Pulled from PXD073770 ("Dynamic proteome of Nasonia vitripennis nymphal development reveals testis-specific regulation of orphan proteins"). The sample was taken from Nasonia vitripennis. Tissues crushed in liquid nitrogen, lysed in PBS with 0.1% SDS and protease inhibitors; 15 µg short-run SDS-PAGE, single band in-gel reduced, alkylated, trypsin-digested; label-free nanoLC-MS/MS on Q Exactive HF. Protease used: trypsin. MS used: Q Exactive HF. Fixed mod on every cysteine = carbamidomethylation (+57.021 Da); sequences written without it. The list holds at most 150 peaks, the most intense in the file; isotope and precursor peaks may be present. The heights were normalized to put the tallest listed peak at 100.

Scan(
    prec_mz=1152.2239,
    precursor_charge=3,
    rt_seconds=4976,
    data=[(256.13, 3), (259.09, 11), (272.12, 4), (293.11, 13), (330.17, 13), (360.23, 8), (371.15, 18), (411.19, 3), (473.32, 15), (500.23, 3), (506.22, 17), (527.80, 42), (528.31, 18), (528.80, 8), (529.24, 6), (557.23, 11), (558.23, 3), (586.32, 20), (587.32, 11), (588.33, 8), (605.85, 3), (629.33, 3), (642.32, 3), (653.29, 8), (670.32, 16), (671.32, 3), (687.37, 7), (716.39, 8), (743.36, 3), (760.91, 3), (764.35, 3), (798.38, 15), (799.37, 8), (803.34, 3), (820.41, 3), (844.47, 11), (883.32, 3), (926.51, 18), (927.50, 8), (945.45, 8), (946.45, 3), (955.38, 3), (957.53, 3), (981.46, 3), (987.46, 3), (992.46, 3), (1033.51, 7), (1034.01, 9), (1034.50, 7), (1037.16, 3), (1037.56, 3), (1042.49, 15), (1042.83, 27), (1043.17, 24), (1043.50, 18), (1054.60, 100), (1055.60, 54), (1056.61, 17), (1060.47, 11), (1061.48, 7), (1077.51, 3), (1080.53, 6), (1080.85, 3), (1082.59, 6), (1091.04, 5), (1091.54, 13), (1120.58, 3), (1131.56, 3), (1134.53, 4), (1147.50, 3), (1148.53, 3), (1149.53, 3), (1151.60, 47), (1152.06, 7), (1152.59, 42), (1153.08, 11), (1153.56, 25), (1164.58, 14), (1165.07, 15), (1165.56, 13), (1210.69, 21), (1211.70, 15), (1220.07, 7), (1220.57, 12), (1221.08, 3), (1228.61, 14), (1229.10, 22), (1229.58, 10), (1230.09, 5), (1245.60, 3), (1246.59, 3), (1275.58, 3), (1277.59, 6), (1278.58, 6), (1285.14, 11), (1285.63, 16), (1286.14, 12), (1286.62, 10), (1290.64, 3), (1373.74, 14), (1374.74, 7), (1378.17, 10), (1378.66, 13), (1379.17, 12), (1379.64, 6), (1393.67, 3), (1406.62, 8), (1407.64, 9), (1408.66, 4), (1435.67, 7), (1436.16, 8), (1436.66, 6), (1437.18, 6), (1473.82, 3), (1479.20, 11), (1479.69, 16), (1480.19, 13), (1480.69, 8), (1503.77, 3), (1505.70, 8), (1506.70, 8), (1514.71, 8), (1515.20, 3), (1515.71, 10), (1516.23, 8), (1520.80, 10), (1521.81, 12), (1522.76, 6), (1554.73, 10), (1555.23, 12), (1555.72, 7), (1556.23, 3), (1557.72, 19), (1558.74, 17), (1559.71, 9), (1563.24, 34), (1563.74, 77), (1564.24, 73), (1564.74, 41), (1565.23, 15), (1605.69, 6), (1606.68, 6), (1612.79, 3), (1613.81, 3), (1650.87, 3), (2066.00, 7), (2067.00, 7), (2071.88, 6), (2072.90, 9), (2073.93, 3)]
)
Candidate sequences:
1. SEIPASDWLQFDSSNQEFYGVPLQQDIGRK	very high, 99%
Modifications: none
Chemical formula: C154H228N40O51
Explained intensity: 57%
Backbone bonds with an ion: 19 of 29
Measured neutral mass: 3453.650 Da
Order taken from the database: S1-I3, S13-E17, G20-V21, Q25-D26, G28-K30
Interpreted peaks: 256.13 is PAS internal, 330.17 is b3, 360.23 is y3, 371.15 is PASD internal, 473.32 is y4, 527.80 is y9^2, 528.31 is y9^2 M+1, 528.80 is y9^2 M+2, 557.23 is PASDW internal, 558.23 is PASDW internal M+1, 605.85 is y11^2, 670.32 is PASDWL internal, 671.32 is PASDWL internal M+1, 687.37 is y12^2, 716.39 is y6, 760.91 is y13^2, 844.47 is y7, 957.53 is y8, 981.46 is b9-18, 1033.51 is y18^2, 1034.01 is y18^2 M+1, 1037.56 is y9-17, 1054.60 is y9, 1055.60 is y9 M+1, 1056.61 is y9 M+2, 1091.04 is y19^2, 1164.58 is y20^2, 1210.69 is y11, 1211.70 is y11 M+1, 1220.07 is y21-17^2, 1220.57 is y21-17^2 M+1, 1221.08 is y21-17^2 M+2, 1228.61 is y21^2, 1285.14 is y22^2, 1285.63 is y22^2 M+1, 1286.14 is y22^2 M+2, 1373.74 is y12, 1374.74 is y12 M+1, 1378.17 is y23^2, 1378.66 is y23^2 M+1, 1379.17 is y23^2 M+2, 1435.67 is y24^2, 1436.16 is y24^2 M+1, 1436.66 is y24^2 M+2, 1479.20 is y25^2, 1479.69 is y25^2 M+1, 1480.19 is y25^2 M+2, 1480.69 is y25^2 M+3, 1503.77 is y13-17, 1505.70 is y26-18^2, 1514.71 is y26^2, 1515.20 is y26^2 M+1, 1515.71 is y26^2 M+2, 1516.23 is y26^2 M+3, 1520.80 is y13, 1521.81 is y13 M+1, 1554.73 is y27-17^2, 1555.23 is y27-17^2 M+1, 1555.72 is y27-17^2 M+2, 1556.23 is y27-17^2 M+3, 1563.24 is y27^2, 1563.74 is y27^2 M+1, 1564.24 is y27^2 M+2, 1564.74 is y27^2 M+3, 2066.00 is y18, 2067.00 is y18 M+1